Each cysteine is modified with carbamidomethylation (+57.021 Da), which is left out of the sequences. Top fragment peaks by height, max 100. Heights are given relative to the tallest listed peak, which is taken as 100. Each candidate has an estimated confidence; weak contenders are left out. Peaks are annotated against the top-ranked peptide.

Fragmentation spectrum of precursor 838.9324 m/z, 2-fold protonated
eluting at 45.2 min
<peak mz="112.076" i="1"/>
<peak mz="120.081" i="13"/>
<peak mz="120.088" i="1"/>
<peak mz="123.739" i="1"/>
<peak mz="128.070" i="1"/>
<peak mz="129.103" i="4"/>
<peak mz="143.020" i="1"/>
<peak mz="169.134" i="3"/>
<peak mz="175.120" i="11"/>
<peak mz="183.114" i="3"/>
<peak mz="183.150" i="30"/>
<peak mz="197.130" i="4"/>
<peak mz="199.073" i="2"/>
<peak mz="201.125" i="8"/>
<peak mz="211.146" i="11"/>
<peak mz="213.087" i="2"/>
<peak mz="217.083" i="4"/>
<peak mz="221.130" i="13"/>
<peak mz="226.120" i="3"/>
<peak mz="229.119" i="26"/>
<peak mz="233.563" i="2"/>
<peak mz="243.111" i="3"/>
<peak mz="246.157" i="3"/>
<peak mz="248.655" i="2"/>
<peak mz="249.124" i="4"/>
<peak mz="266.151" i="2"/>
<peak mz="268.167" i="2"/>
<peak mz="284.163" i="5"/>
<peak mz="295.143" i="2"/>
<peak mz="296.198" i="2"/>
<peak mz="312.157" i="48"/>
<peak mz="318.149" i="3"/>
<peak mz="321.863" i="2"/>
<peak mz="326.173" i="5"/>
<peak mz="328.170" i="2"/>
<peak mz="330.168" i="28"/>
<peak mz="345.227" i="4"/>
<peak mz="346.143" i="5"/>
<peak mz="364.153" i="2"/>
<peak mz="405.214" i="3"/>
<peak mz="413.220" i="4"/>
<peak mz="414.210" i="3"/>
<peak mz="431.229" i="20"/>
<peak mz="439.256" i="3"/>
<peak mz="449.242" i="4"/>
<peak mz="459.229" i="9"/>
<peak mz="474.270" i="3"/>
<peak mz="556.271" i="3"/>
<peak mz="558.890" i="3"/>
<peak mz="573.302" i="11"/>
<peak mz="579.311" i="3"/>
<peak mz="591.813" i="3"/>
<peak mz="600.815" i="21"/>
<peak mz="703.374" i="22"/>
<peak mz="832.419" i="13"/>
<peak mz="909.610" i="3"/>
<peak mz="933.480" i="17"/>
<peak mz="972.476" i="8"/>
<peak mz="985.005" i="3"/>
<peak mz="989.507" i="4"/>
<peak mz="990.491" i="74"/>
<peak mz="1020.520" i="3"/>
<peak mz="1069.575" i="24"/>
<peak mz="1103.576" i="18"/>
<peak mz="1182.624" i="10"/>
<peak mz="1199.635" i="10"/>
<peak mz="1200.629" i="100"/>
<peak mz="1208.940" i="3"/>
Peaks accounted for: y1 +R (175.12), y2 +A (246.16), y3 +V (345.23), y4 +E (474.27), y6 +TQ (703.37), y7 +Q[Deamidated] (832.42), y9 +GT (990.49), y10 +L (1103.58), y11 +P (1200.63), y11++ (600.82), b2 +LD (229.12), b3 +T (330.17), y9-H2O (972.48), y11-H2O (1182.62), y11-H2O++ (591.81), b3-H2O (312.16), b4-H2O (459.23), a2 (201.13), internal PL-CO (183.15), internal DT-H2O (199.07), internal PL (211.15), internal DT (217.08), internal TF-CO (221.13), internal TF (249.12), internal PLG (268.17), internal DTF-H2O (346.14), internal DTF (364.15), imm F (120.08)
Peptide candidates:
1. LDTFPLGTQ[Deamidated]TQEVAR (0.98)
Chemical formula: C73H117N19O26
Precursor error: +5.1 ppm
Explained intensity: 73%
Protein: Leucine-rich repeat-containing protein 36 (LRRC36, Q1X8D7)
Position in protein: 226-240
Organism: Homo sapiens
Neutral mass: 1675.850 Da

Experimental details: Sample from Homo sapiens. Digestion of the proteins employed trypsin. MS2 fragmentation method: HCD.